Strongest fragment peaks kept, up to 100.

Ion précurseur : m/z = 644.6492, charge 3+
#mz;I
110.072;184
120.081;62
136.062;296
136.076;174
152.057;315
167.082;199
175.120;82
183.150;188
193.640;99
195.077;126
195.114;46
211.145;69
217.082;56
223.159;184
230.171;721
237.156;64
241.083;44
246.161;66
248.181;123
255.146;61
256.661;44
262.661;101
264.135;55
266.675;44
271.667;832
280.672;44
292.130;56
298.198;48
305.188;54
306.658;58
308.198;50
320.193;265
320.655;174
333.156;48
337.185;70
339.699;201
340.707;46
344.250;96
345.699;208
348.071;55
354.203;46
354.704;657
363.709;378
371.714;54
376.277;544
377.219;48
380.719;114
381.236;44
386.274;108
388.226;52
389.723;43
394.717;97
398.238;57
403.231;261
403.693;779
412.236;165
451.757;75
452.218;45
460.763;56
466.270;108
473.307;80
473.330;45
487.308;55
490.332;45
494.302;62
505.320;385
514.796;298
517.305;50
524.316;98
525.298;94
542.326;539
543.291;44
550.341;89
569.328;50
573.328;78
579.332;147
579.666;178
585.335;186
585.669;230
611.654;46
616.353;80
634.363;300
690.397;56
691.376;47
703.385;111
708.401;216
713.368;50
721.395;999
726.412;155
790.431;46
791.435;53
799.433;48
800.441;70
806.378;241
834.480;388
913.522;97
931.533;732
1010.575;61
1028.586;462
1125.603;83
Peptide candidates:
- (tmt)-RSS(ph)PS(ph)PPLSEEK(tmt) [98%]
Formula: C71[13C]8H134N18[15N]2O31P2
Calculated mass: 1930.9208 Da
Precursor mass error: +2.6 ppm
Share of listed intensity explained: 54%
Cleavages seen: 10 of 11
Protein match: Sorting nexin-11 (Snx11, Q91WL6)
Location: 190-201
Measured neutral mass: 1930.926 Da
Order not fixed by the main ion series: P4-S5
Ions assigned:
m/z 183.15: int PL-CO
m/z 193.64: b1^2
m/z 195.11: int PP
m/z 211.15: int PL
m/z 217.08: int SE
m/z 230.17: tag ion
m/z 237.16: b2^2
m/z 271.67: b3-H3PO4^2
m/z 308.20: int PPL
m/z 320.19: b4-H3PO4^2
m/z 320.66: b3^2
m/z 376.28: y1
m/z 386.27: b1
m/z 403.69: b5-H3PO4^2
m/z 452.22: b6-H3PO4^2
m/z 466.27: y6^2
m/z 473.31: b2
m/z 487.31: y2-H2O
m/z 505.32: y2
m/z 514.80: y7^2
m/z 542.33: b3-H3PO4
m/z 616.35: y3-H2O
m/z 634.36: y3
m/z 703.39: y4-H2O
m/z 721.40: y4
m/z 806.38: b5-H3PO4
m/z 834.48: y5
m/z 913.52: y6-H2O
m/z 931.53: y6
m/z 1010.58: y7-H2O
m/z 1028.59: y7

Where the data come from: Material from Mus musculus was analysed. Recorded for this sample: strain: C57BL/6J; material: pancreatic islets.